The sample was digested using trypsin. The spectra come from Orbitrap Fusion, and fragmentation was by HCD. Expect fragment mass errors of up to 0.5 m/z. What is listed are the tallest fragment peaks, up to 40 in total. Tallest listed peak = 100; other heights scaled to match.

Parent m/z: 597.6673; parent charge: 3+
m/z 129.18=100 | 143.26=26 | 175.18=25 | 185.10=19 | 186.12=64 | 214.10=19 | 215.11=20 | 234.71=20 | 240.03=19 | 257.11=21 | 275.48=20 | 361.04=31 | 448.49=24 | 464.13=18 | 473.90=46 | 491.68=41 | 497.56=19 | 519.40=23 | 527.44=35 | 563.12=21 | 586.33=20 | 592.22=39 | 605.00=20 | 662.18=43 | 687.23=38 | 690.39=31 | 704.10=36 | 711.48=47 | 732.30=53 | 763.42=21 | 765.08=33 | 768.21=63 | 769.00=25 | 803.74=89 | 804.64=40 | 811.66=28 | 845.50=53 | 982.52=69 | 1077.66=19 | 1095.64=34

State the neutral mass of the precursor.
1789.980 Da, where the mass equals 3 times (m/z − 1.00728).

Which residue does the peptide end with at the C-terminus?
Arginine [R].

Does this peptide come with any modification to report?
The answer is no.

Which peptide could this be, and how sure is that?
GKALVNILHLQNEGER - confident

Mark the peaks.
129.18 [b3(2+)]; 175.18 [y1]; 186.12 [b2]; 257.11 [b3]; 361.04 [y3]; 473.90 [b9(2+)]; 491.68 [y8(2+)]; 586.33 [y5-18]; 605.00 [y10(2+)]; 662.18 [y11(2+)]; 711.48 [y12(2+)]; 732.30 [y6]; 768.21 [y13(2+)]; 803.74 [y14(2+)]; 845.50 [y7]; 982.52 [y8]; 1095.64 [y9]

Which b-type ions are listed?
b2, b3 and b9.